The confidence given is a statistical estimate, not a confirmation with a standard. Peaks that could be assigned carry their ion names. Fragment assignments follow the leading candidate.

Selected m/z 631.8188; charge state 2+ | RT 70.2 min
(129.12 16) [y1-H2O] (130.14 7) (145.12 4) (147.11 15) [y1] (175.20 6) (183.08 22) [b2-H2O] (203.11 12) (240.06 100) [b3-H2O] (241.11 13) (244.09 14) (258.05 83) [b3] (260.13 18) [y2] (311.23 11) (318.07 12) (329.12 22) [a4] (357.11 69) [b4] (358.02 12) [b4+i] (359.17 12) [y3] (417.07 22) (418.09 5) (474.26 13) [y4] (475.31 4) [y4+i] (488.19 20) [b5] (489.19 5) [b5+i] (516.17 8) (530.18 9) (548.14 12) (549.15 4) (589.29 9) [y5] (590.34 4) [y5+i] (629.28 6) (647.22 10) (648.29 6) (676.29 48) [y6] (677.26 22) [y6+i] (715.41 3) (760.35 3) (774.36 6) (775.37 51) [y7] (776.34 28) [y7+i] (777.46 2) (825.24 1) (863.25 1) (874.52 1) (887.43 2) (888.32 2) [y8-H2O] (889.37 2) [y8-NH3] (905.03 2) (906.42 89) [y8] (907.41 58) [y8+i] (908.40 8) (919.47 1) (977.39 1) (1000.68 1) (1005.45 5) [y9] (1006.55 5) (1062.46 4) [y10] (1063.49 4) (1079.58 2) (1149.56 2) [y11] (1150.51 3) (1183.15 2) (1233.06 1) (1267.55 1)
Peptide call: [Acetyl]-ASGVMVSDDVIK
Probability: 0.99
Mods: acetylation on the N-terminus
Error: +0.5 ppm
Intensity explained: 77%
Bond coverage: 11 of 11
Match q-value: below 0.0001
Observed mass: 1261.623 Da
Order taken from the database: none

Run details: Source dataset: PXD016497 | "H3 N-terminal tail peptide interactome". Sample source (organism): Xenopus laevis. Recorded for this sample: material: egg extract; extract: biotinylated H3.3 N-terminal tail peptide pull-down, streptavidin beads. enzyme=trypsin. Fragmentation: HCD; instrument: Orbitrap Fusion. MS2 resolution: low (0.5 m/z tolerance).